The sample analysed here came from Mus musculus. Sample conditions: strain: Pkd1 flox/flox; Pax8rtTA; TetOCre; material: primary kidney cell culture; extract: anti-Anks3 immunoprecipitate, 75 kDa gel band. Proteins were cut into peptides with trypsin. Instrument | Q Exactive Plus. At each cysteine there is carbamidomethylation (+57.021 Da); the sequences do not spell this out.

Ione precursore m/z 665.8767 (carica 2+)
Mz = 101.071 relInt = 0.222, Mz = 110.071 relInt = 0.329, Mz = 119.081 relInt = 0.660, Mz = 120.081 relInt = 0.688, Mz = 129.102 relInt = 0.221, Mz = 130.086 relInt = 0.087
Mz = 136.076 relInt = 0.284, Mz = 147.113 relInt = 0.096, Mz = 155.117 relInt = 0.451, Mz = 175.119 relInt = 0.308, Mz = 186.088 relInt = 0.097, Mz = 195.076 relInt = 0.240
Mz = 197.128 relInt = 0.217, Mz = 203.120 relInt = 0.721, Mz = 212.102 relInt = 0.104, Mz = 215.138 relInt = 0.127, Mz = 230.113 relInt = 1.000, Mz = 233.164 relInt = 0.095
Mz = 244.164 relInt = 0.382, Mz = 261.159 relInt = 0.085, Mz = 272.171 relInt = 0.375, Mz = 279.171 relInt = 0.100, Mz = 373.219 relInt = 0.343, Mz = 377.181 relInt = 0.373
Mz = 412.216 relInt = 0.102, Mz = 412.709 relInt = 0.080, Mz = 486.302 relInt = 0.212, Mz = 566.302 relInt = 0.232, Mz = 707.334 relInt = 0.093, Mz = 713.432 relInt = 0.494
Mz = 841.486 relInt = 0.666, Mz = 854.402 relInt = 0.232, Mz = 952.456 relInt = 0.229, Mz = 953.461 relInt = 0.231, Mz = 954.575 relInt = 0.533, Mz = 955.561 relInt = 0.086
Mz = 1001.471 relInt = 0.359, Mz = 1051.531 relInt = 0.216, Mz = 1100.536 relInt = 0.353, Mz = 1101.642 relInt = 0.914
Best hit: TQFLQNLLTPR - near certain, 99%
PTMs: none; Intensity explained: 53%; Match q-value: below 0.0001; Protein's organism: Mus musculus
Peak assignments:
175.119 → y1
272.171 → y2
373.219 → y3
486.302 → y4
713.432 → y6
841.486 → y7
954.575 → y8
1101.642 → y9
230.113 → b2
377.181 → b3
212.102 → b2-H2O
197.128 → int(LT-H2O)
215.138 → int(LT)
233.164 → int(FL-CO)
261.159 → int(FL)
101.071 → imm. Q
120.081 → imm. F